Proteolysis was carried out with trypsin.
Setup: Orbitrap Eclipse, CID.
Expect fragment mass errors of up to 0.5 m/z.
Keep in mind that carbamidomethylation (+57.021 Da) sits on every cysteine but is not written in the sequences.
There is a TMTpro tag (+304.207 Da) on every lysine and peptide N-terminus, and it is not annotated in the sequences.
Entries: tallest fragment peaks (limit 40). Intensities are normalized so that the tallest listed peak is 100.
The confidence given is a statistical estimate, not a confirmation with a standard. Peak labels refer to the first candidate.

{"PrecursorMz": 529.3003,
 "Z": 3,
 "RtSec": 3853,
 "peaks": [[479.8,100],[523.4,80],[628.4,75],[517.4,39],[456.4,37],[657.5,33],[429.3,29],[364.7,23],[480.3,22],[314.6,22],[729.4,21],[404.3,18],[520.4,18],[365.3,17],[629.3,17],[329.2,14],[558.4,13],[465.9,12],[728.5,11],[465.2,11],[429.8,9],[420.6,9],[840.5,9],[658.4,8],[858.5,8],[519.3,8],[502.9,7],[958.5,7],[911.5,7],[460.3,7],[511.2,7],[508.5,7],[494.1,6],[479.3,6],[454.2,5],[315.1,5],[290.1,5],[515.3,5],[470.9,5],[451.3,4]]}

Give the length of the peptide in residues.
It contains 13 residues.

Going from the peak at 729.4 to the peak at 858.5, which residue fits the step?
The distance between the peaks is 129.1, which fits the residue mass of glutamate (E), 129.0.

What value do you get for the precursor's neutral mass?
1584.879 Da, calculated as (m/z − 1.00728) × 3.

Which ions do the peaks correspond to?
{"290.1": "y2 +DR", "460.3": "y4 +GL", "628.4": "y6 +PA", "314.6": "y6++", "729.4": "y7 +T", "365.3": "y7++", "858.5": "y8 +E", "465.2": "y9++ +A", "404.3": "b1 +V", "558.4": "b3 +PG", "657.5": "b4 +V", "329.2": "b4++", "728.5": "b5 +A", "429.3": "b6++ +E", "958.5": "b7 +T", "479.8": "b7++", "911.5": "y9-H2O", "456.4": "y9-H2O++", "470.9": "b7-H2O++", "519.3": "b8-H2O++", "523.4": "precursor-H2O+++", "629.3": "y6 isotope", "658.4": "b4 isotope"}

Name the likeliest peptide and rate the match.
VPGVAETPAGLDR - almost certain, 99%

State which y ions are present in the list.
y2, y4, y6, y7, y8 and y9.